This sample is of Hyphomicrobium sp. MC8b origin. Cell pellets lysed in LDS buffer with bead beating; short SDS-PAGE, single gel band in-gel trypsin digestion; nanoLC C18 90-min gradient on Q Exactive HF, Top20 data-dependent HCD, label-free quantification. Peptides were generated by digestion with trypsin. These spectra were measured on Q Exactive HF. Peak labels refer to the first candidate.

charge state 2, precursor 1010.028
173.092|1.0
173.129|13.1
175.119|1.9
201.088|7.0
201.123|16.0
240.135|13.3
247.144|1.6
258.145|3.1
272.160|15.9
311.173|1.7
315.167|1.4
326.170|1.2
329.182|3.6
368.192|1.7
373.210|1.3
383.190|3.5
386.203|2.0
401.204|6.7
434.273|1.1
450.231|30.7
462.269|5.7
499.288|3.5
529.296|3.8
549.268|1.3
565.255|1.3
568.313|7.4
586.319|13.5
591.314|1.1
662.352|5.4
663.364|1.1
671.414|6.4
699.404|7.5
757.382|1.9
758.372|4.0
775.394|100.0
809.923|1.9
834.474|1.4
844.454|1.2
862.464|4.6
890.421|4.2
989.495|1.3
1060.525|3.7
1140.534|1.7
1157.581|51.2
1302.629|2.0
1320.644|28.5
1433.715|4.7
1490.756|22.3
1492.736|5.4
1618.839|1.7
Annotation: 173.092: internal AE-CO; 173.129: a2; 175.119: y1; 201.088: internal AE; 201.123: b2; 240.135: internal EK-H2O; 258.145: internal EK; 272.160: b3; 311.173: internal AEK-H2O; 315.167: internal EKG; 326.170: internal DPL; 329.182: internal AEK; 373.210: a4; 383.190: b4-H2O; 386.203: internal AEKG; 401.204: b4; 450.231: y4; 462.269: internal KGIY; 529.296: b5; 565.255: y5; 568.313: b6-H2O; 586.319: b6; 662.352: b13-H2O++; 699.404: b7; 757.382: y7-H2O; 758.372: y7-NH3; 775.394: y7; 809.923: y15++; 834.474: a8; 844.454: b8-H2O; 862.464: b8; 890.421: y8; 989.495: y9; 1060.525: y10; 1157.581: y11; 1302.629: y12-H2O; 1320.644: y12; 1433.715: y13; 1490.756: y14; 1618.839: y15
Assignment: SIAEKGIYPAVDPLDSTSR (confident, 99%)
Mods: none
Chemical formula: C88H143N23O31
Calculated mass: 2018.0320 Da
Bond coverage: 14 of 18
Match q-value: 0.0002
Protein match: ATP synthase subunit beta (atpD, A0A1I7NTC5)
Position in protein: 338-356
Order not fixed by the main ion series: S1-I2, P13-L14, S16-S18